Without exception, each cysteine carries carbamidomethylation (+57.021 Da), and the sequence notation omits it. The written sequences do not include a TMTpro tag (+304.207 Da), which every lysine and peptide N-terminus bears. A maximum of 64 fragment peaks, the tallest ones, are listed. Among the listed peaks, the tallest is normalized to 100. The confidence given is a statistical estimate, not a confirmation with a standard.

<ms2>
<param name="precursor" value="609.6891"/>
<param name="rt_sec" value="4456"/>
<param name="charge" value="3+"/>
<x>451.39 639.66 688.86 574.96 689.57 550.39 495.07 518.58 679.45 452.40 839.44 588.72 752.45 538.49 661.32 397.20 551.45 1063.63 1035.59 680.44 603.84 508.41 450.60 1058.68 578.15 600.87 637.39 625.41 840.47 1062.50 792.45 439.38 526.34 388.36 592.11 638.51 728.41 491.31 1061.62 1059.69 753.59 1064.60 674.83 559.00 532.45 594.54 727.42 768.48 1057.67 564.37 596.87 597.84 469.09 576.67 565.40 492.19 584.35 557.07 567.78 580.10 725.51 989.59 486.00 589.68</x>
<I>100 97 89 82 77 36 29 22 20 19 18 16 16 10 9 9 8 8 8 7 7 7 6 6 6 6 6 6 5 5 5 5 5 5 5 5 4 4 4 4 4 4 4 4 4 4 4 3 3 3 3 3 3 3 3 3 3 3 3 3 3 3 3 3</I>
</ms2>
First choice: SCSISPVLEVK
Conf.: 99%
Modifications: only the fixed ones
Molecular formula: C68[13C]14H141N15[15N]4O24S
Calculated mass: 1826.0469 Da
Precursor mass error: -0.8 ppm
Matched intensity: 66%
Cleavages seen: 6 of 10
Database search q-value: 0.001
Taxon: Homo sapiens
Peak annotations:
y1	451.39
y1 M+1	452.40
y6^2	495.07
b7^2	518.58
y2-H2O	532.45
y7^2	538.49
y2	550.39
y2 M+1	551.45
b8^2	574.96
b9^2	639.66
y3	679.45
y3 M+1	680.44
b10^2	688.86
b4	752.45
b4 M+1	753.59
b5	839.44
b5 M+1	840.47
b7	1035.59

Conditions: Taxonomy: Homo sapiens. Sample conditions: material: cultured cells; health: pancreatic ductal adenocarcinoma (KRAS mutant); extract: total peptides (global proteome); multiplexed conditions: SCH772984 1 uM vs vehicle (DMSO), 1 h and 24 h; fraction: 8. Protein digestion was performed with trypsin. Instrument used: Orbitrap Fusion Lumos. Fragmentation used: CID. Fragment masses are of low resolution, good to about 0.5 m/z.